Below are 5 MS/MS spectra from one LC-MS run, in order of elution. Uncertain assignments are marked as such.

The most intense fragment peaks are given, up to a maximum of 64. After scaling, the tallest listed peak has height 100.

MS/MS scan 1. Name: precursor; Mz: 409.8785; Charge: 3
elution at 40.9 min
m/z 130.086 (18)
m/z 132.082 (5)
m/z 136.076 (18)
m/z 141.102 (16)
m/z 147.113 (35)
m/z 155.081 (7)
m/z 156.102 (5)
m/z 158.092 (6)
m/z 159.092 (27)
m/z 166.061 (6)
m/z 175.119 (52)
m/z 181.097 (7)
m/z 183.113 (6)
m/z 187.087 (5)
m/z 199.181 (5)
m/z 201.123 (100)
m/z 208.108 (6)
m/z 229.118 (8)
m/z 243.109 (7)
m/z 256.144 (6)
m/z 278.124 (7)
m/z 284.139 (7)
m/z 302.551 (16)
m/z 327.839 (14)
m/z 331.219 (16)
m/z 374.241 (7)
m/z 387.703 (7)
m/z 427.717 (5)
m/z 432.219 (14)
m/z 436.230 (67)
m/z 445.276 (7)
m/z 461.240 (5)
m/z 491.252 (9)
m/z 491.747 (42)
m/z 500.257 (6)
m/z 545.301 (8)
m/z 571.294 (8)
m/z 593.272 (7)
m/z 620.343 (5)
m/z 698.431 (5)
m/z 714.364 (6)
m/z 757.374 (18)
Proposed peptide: DIQPWQERR - likely
Precursor neutral mass: 1226.614 Da
Assigned peaks:
m/z 130.086 (18) <?>
m/z 132.082 (5) <?>
m/z 136.076 (18) <?>
m/z 141.102 (16) <?>
m/z 147.113 (35) <?>
m/z 155.081 (7) <?>
m/z 156.102 (5) <?>
m/z 158.092 (6) <y1-NH3>
m/z 159.092 (27) <imm. W>
m/z 166.061 (6) <?>
m/z 175.119 (52) <y1>
m/z 181.097 (7) <?>
m/z 183.113 (6) <?>
m/z 187.087 (5) <?>
m/z 199.181 (5) <?>
m/z 201.123 (100) <a2>
m/z 208.108 (6) <?>
m/z 229.118 (8) <b2>
m/z 243.109 (7) <?>
m/z 256.144 (6) <int PW-CO>
m/z 278.124 (7) <?>
m/z 284.139 (7) <int PW>
m/z 302.551 (16) <?>
m/z 327.839 (14) <?>
m/z 331.219 (16) <y2>
m/z 374.241 (7) <?>
m/z 387.703 (7) <y5(2+)>
m/z 427.717 (5) <y6-NH3(2+)>
m/z 432.219 (14) <?>
m/z 436.230 (67) <y6(2+)>
m/z 445.276 (7) <?>
m/z 461.240 (5) <?>
m/z 491.252 (9) <y7-H2O(2+)>
m/z 491.747 (42) <y7-NH3(2+)>
m/z 500.257 (6) <y7(2+)>
m/z 545.301 (8) <?>
m/z 571.294 (8) <y4-NH3>
m/z 593.272 (7) <?>
m/z 620.343 (5) <?>
m/z 698.431 (5) <?>
m/z 714.364 (6) <?>
m/z 757.374 (18) <y5-NH3>

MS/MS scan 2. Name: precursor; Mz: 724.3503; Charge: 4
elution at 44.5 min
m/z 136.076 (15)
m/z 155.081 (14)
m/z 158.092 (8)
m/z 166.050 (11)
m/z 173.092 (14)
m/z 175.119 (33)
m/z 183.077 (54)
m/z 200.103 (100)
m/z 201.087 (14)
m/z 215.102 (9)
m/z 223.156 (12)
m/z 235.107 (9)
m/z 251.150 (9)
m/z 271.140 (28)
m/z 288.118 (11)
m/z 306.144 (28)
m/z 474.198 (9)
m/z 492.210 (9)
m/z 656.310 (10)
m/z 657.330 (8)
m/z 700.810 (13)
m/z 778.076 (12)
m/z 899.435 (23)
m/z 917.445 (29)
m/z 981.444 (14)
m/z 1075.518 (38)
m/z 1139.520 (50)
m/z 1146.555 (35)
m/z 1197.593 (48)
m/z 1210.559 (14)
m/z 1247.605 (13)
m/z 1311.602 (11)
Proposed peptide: AQAETGEIKGHYLNATAGTC[+57.0215]EEM[+15.9949]IKR - probable
Molecular formula: C120H196N36O43S2; Backbone bonds with an ion: 8 of 25; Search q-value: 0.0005; Precursor neutral mass: 2893.372 Da
Assigned peaks:
m/z 136.076 (15) <imm. Y>
m/z 155.081 (14) <int AT-H2O>
m/z 158.092 (8) <y1-NH3>
m/z 166.050 (11) <?>
m/z 173.092 (14) <int AT>
m/z 175.119 (33) <y1>
m/z 183.077 (54) <b2-NH3>
m/z 200.103 (100) <b2>
m/z 201.087 (14) <int AE>
m/z 215.102 (9) <?>
m/z 223.156 (12) <?>
m/z 235.107 (9) <?>
m/z 251.150 (9) <?>
m/z 271.140 (28) <b3>
m/z 288.118 (11) <int ETG>
m/z 306.144 (28) <?>
m/z 474.198 (9) <?>
m/z 492.210 (9) <?>
m/z 656.310 (10) <y11(2+)>
m/z 657.330 (8) <?>
m/z 700.810 (13) <?>
m/z 778.076 (12) <?>
m/z 899.435 (23) <?>
m/z 917.445 (29) <y7-CH4SO>
m/z 981.444 (14) <y7>
m/z 1075.518 (38) <y9-CH4SO>
m/z 1139.520 (50) <y9>
m/z 1146.555 (35) <y10-CH4SO>
m/z 1197.593 (48) <y21(2+)>
m/z 1210.559 (14) <y10>
m/z 1247.605 (13) <y11-CH4SO>
m/z 1311.602 (11) <y11>

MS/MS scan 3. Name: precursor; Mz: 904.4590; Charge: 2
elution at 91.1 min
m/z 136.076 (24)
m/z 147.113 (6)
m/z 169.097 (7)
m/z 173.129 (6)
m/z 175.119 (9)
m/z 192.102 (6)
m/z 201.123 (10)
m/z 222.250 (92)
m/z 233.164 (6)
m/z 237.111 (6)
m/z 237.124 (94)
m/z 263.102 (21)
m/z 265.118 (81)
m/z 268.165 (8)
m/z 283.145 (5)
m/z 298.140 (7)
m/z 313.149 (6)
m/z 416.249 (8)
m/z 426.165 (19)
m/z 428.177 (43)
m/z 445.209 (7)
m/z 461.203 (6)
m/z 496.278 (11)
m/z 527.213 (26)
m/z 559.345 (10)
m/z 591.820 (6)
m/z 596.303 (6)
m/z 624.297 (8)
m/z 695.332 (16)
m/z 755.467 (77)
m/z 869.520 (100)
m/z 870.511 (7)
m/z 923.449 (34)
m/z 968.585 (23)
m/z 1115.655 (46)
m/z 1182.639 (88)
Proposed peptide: TYFDVPGGTDPVALDLK - probable
Molecular formula: C83H126N18O27; Backbone bonds with an ion: 6 of 16; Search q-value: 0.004; Precursor neutral mass: 1806.903 Da
Assigned peaks:
m/z 136.076 (24) <imm. Y>
m/z 147.113 (6) <y1>
m/z 169.097 (7) <?>
m/z 173.129 (6) <?>
m/z 175.119 (9) <?>
m/z 192.102 (6) <?>
m/z 201.123 (10) <?>
m/z 222.250 (92) <?>
m/z 233.164 (6) <?>
m/z 237.111 (6) <?>
m/z 237.124 (94) <a2>
m/z 263.102 (21) <int FD>
m/z 265.118 (81) <b2>
m/z 268.165 (8) <int PVA>
m/z 283.145 (5) <?>
m/z 298.140 (7) <?>
m/z 313.149 (6) <int PGGT>
m/z 416.249 (8) <?>
m/z 426.165 (19) <int YFD>
m/z 428.177 (43) <int PGGTD>
m/z 445.209 (7) <?>
m/z 461.203 (6) <?>
m/z 496.278 (11) <int PVALD>
m/z 527.213 (26) <b4>
m/z 559.345 (10) <y5>
m/z 591.820 (6) <y12(2+)>
m/z 596.303 (6) <?>
m/z 624.297 (8) <?>
m/z 695.332 (16) <?>
m/z 755.467 (77) <y7>
m/z 869.520 (100) <?>
m/z 870.511 (7) <?>
m/z 923.449 (34) <?>
m/z 968.585 (23) <?>
m/z 1115.655 (46) <?>
m/z 1182.639 (88) <y12>

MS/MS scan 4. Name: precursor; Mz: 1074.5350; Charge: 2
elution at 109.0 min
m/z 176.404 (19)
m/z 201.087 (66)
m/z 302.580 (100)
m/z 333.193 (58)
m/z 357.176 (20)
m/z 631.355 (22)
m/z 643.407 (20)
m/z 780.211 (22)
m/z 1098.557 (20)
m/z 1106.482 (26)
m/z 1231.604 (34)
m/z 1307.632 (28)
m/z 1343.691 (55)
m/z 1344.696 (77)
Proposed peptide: AEESFQILDQLQDANIWK - possible
Precursor neutral mass: 2147.055 Da
Assigned peaks:
m/z 176.404 (19) <?>
m/z 201.087 (66) <b2>
m/z 302.580 (100) <?>
m/z 333.193 (58) <y2>
m/z 357.176 (20) <int LDQ>
m/z 631.355 (22) <y5>
m/z 643.407 (20) <?>
m/z 780.211 (22) <?>
m/z 1098.557 (20) <y9-NH3>
m/z 1106.482 (26) <?>
m/z 1231.604 (34) <?>
m/z 1307.632 (28) <?>
m/z 1343.691 (55) <y11>
m/z 1344.696 (77) <y11 13C>

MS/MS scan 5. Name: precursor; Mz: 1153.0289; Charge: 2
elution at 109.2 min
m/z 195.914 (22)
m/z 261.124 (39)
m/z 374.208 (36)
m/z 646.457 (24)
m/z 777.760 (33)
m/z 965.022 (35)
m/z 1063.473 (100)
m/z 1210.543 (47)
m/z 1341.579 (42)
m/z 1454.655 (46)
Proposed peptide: FGGDTPYILMFGPDLC[+57.0215]GTDTK - possible
Precursor neutral mass: 2304.043 Da
Assigned peaks:
m/z 195.914 (22) <?>
m/z 261.124 (39) <int PY>
m/z 374.208 (36) <int PYI>
m/z 646.457 (24) <?>
m/z 777.760 (33) <?>
m/z 965.022 (35) <?>
m/z 1063.473 (100) <y10>
m/z 1210.543 (47) <y11>
m/z 1341.579 (42) <y12>
m/z 1454.655 (46) <y13>

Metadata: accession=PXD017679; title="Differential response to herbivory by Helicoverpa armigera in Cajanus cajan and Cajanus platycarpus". The sample is from Cajanus cajan. Leaf proteomes of pod borer susceptible Cajanus cajan and resistant wild relative Cajanus platycarpus are compared after Helicoverpa armigera herbivory. The design likely includes control and herbivore-fed leaves at time points such as 96 h. Recorded for this sample: material: leaf. Digest: trypsin. Which instrument? Q Exactive HF.